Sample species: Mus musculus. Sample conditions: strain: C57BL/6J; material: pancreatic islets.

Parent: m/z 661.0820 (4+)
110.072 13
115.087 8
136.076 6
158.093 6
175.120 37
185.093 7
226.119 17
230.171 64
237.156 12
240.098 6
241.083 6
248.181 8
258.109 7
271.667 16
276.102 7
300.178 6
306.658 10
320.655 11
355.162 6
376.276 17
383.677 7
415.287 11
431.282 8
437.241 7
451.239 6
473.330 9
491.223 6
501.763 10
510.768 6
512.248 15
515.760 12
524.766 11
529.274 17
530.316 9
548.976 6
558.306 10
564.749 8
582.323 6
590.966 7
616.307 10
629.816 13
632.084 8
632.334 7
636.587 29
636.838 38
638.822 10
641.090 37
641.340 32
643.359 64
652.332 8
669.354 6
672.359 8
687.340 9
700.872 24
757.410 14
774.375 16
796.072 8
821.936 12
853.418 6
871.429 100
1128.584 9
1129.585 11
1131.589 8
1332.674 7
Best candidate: [+229.1629]-SRS[+79.9663]GSSQELDGK[+229.1629]PSASPQER (moderate) / [+229.1629]-S[+79.9663]RSGSSQELDGK[+229.1629]PSASPQER (very low)
Positional isomers that this scan does not fully resolve.
From protein: Serine/arginine repetitive matrix protein 2 (Srrm2, Q8BTI8) | Protein positions: 1493-1512 | Protein's organism: Mus musculus | Observed mass: 2640.299 Da
Peak identities for the leading candidate: y1-NH3 at 158.093; y1 at 175.120; PS internal at 185.093; PQ internal at 226.119; tag ion at 230.171; b2++ at 237.156; QE-H2O internal at 240.098; QE internal at 258.109; b3-H3PO4++ at 271.667; b4-H3PO4++ at 300.178; b3++ at 320.655; PQE internal at 355.162; b5-H2O++ at 383.677; GK[+229.1629] internal at 415.287; b7-H3PO4++ at 451.239; b7-H2O++ at 491.223; y4-NH3 at 512.248; b8-H3PO4++ at 515.760; y4 at 529.274; DGK[+229.1629] internal at 530.316; b8++ at 564.749; b12+++ at 590.966; y5 at 616.307; b10-H3PO4++ at 629.816; parent-H3PO4++++ at 636.587; parent-H3PO4++++ iso1 at 636.838; y10++ at 643.359; b14+++ at 652.332; y6 at 687.340; y11++ at 700.872; y12++ at 757.410; y7 at 774.375; y13++ at 821.936; y8-H2O at 853.418; y8 at 871.429